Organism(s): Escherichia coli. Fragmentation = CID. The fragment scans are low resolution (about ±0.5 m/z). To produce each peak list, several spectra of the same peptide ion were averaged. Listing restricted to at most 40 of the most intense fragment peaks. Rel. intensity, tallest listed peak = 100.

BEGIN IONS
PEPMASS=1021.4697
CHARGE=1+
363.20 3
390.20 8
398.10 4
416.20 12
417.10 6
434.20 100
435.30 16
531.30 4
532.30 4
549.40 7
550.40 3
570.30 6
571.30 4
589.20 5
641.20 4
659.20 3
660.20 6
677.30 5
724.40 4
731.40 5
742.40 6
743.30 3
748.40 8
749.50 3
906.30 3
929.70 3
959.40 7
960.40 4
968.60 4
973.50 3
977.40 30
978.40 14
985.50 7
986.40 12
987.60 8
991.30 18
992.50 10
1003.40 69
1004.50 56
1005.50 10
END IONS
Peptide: SWAAGDATSR (0.99)
Theoretical neutral mass: 1020.4625 Da
Matched intensity: 44%
Species: Escherichia coli
Residues the ladder does not order: S1-W2, A4-D6, A7-R10
Ion assignments: 416.20 b4 or y4-H2O | 434.20 y4 | 435.30 y4 iso1 | 677.30 y7 | 748.40 y8 | 749.50 y8 iso1 | 1003.40 prec-H2O